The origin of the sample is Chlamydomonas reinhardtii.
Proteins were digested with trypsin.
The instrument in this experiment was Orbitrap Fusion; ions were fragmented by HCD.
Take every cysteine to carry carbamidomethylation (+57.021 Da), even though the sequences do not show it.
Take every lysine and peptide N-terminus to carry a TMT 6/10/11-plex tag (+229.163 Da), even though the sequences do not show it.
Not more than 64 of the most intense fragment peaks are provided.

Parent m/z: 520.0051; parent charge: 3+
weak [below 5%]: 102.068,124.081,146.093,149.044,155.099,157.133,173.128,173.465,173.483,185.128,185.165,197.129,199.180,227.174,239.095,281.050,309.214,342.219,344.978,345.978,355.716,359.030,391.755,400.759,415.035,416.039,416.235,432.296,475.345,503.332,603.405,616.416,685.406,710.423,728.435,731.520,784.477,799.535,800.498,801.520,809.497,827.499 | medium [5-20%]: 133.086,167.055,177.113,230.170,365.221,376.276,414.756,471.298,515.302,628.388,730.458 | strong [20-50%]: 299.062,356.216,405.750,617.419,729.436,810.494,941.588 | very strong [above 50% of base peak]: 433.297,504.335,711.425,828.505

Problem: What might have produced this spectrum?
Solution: ADVLTVLLAGK, probability 99%

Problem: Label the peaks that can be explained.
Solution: 504.335 y3+, 433.297 y2+, 828.505 b6+, 711.425 b5-H2O+, 729.436 b5+, 617.419 y4+, 941.588 b7+, 810.494 b6-H2O+, 628.388 b4+, 376.276 y1+, 515.302 b3+, 230.170 whole tag, 199.180 internal-LL-CO, 416.235 b2+, 227.174 internal-LL, 157.133 internal-LA-CO, 185.128 internal-LA, 309.214 y4++

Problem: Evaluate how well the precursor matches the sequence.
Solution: By calculation the m/z is 520.0042, which means an error of +1.8 ppm.

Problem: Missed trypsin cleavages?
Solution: The peptide contains none.